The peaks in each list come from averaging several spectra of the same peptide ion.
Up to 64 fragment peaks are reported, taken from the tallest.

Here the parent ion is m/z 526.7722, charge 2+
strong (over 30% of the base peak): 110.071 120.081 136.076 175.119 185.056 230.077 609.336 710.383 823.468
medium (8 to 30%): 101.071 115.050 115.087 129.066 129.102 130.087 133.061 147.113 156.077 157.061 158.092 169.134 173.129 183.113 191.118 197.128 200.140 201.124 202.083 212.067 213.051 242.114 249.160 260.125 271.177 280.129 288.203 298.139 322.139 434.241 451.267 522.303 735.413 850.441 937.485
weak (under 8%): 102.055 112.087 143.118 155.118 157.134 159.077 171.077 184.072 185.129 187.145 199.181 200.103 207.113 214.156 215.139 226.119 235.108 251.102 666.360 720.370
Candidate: N[Deamidated]NLTSAYIR
Confidence: uncertain, 50%
Other possibilities: NN[Deamidated]LTSAYIR, uncertain, 45%
The fragments leave the site open.
Protein's organism: Escherichia coli
Matched peaks (top candidate): y1 (175.119); y2 (288.203); y3 (451.267); y4 (522.303); y5 (609.336); y6 (710.383); y7 (823.468); b2 (230.077); y1-17 (158.092); y2-17 (271.177); y3-17 (434.241); b2-18 (212.067); b2-17 (213.051); a2 (202.083); int(SA) (159.077); int(LT-28) (187.145); int(LT-18) (197.128); int(AY-28) (207.113); int(LT) (215.139); int(AY) (235.108); int(TSA-18) (242.114); int(TSA) (260.125); int(SAY) (322.139); imm R-17 (112.087); imm Y (136.076)

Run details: Sample source (organism): Escherichia coli. Fragmentation used: HCD.